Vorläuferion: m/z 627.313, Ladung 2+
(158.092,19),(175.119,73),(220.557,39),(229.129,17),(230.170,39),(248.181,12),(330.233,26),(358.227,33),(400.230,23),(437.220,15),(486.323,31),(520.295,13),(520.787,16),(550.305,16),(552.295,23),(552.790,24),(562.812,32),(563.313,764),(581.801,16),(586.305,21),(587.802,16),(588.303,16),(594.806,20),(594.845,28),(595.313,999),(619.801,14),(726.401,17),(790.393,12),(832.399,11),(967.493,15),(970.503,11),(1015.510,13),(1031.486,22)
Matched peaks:
175.119: y1 +R
358.227: b1 +[TMT6plex]-Q
790.393: b5
158.092: y1-NH3
229.129: y2-NH3
400.230: y4-CH4SO
832.399: y8-CH4SO
726.401: b5-CH4SO
1015.510: b8-CH4SO
330.233: a1
595.313: precursor-CH4SO++
230.170: intact tag
Peptide call: [TMT6plex]-QM[Oxidation]VGEM[Oxidation]AAR
P(correct): 0.90
PTMs: a TMT 6/10/11-plex tag on the N-terminus, oxidation on M2 and oxidation on M6
Chemical formula: C47[13C]4H89N14[15N]O17S2
Explained intensity: 52%
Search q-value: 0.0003
Order not shown by the fragments: M2-E5, M6-A8

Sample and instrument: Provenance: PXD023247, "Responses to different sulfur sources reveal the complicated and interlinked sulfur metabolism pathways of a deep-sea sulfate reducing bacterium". The sample material stems from Oceanidesulfovibrio marinus. Cells lysed by sonication in 8 M urea; reduced, alkylated, trypsin digested; TMT labelled, pooled; high-pH reverse-phase fractionation; nanoLC-MS/MS on Q Exactive Plus, NSI positive mode, data-dependent acquisition. The sample: run type: fraction series; strain: CS1; material: cells. Digestion enzyme: trypsin. Mass spectrometer: Q Exactive Plus. Fragmentation method: HCD.